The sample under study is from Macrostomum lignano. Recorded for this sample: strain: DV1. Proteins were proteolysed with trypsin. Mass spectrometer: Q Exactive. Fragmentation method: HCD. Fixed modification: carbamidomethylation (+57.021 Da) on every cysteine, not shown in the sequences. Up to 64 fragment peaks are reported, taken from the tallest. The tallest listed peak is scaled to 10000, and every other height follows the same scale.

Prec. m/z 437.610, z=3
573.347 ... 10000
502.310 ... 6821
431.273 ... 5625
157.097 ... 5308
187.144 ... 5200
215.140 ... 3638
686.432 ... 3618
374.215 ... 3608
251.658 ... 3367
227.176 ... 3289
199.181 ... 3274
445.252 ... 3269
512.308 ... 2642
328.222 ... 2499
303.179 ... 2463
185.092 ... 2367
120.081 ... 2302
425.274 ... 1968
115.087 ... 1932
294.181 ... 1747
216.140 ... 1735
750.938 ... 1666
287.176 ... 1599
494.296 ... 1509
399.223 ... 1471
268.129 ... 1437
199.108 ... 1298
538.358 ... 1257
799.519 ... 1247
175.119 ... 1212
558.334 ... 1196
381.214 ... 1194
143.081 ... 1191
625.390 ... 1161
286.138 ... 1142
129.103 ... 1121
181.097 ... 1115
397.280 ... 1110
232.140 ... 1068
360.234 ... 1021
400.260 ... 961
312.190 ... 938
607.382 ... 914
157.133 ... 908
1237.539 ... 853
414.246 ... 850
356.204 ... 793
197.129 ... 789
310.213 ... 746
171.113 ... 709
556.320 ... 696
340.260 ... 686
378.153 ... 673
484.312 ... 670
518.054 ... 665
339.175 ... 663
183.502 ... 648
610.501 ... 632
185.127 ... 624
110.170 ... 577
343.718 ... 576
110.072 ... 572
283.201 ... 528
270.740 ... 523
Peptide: SPTLLLLAAAGRK
Match confidence: 0.99
Modifications: none
Molecular formula: C59H107N17O16
Bonds covered: 9 of 12
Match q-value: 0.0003
Observed mass: 1309.808 Da
Fragment annotation: 115.09 -> AA-CO internal | 129.10 -> y(1)-H2O | 143.08 -> AA internal | 157.10 -> a(2) | 157.13 -> LA-CO internal | 171.11 -> PT-CO internal | 181.10 -> PT-H2O internal | 185.09 -> b(2) | 185.13 -> LA internal | 187.14 -> TL-CO internal | 197.13 -> TL-H2O internal | 199.11 -> PT internal | 199.18 -> LL-CO internal | 215.14 -> TL internal | 216.14 -> y(4)^2 | 227.18 -> LL internal | 251.66 -> y(5)^2 | 268.13 -> b(3)-H2O | 286.14 -> b(3) | 287.18 -> y(6)^2 | 294.18 -> PTL-H2O internal | 310.21 -> TLL-H2O internal | 312.19 -> PTL internal | 328.22 -> TLL internal | 340.26 -> LLL internal | 343.72 -> y(7)^2 | 356.20 -> AAGR internal | 360.23 -> y(3) | 381.21 -> b(4)-H2O | 399.22 -> b(4) | 400.26 -> y(8)^2 | 414.25 -> y(4)-NH3 | 425.27 -> PTLL internal | 431.27 -> y(4) | 484.31 -> a(5) | 494.30 -> b(5)-H2O | 502.31 -> y(5) | 512.31 -> b(5) | 538.36 -> PTLLL internal | 556.32 -> y(6)-NH3 | 573.35 -> y(6) | 607.38 -> b(6)-H2O | 625.39 -> b(6) | 686.43 -> y(7) | 799.52 -> y(8)